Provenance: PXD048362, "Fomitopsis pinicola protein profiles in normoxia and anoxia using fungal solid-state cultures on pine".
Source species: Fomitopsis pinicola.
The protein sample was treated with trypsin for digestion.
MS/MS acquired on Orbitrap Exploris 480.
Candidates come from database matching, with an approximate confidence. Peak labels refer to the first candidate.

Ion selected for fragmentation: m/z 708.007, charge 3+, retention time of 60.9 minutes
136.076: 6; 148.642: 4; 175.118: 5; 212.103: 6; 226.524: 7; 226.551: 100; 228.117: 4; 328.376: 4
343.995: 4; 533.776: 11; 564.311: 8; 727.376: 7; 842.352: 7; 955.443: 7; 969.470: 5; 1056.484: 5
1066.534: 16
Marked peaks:
1066.534 → y8
533.776 → y8++
564.311 → y4
842.352 → b8
955.443 → b9
727.376 → y5
136.076 → imm Y
1056.484 → b10
175.118 → y1
969.470 → y7
Possible peptides:
1. AEGPKDEDLTPNQYFELR (prob. 0.90)
Modifications: none; Molecular formula: C93H140N24O33; Intensity explained: 38%; Protein: Lysine--tRNA ligase (FOMPIDRAFT_1025114, S8DX32)